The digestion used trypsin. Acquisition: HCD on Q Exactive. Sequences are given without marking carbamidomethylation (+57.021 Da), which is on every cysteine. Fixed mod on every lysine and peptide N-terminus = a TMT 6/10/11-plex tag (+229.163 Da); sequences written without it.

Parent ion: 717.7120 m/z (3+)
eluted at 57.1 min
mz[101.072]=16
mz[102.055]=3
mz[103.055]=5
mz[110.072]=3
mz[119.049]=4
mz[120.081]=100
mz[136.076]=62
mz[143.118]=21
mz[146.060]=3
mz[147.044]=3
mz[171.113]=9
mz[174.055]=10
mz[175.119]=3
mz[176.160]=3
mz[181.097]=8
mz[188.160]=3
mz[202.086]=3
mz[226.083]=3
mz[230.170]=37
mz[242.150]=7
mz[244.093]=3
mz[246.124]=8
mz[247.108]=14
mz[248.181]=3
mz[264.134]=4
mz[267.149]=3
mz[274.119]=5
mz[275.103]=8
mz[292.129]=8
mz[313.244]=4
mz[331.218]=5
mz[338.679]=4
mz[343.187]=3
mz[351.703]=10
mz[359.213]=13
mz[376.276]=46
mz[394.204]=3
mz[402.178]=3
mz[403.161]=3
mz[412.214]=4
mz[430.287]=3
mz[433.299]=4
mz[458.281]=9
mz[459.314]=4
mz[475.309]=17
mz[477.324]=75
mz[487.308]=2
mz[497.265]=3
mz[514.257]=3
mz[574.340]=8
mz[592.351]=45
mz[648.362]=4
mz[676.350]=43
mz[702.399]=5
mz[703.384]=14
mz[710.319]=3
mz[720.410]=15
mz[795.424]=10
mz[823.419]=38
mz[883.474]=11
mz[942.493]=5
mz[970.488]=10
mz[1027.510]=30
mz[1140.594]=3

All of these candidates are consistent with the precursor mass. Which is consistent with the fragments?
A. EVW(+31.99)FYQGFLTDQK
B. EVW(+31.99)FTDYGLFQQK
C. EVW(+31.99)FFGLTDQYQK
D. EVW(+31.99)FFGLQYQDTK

D, which is EVW(+31.99)FFGLQYQDTK. b and y ions that find a matching peak: 6 for A, 5 for B, 8 for C and 12 for D.

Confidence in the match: 90%
Assigned peaks: 376.276 (y1); 477.324 (y2); 592.351 (y3); 720.410 (y4); 883.474 (y5); 359.213 (b1); 458.281 (b2); 676.350 (b3); 823.419 (b4); 970.488 (b5); 1027.510 (b6); 1140.594 (b7); 459.314 (y2-H2O); 574.340 (y3-H2O); 702.399 (y4-H2O); 703.384 (y4-NH3); 351.703 (y4-H2O++); 497.265 (y6-H2O++); 331.218 (a1); 430.287 (a2); 648.362 (a3); 795.424 (a4); 942.493 (a5); 143.118 (int. GL-CO); 171.113 (int. GL); 242.150 (int. LQ); 244.093 (int. QD); 264.134 (int. QY-CO); 292.129 (int. QY); 101.072 (imm. Q); 102.055 (imm. E); 120.081 (imm. F); 136.076 (imm. Y); 230.170 (intact tag)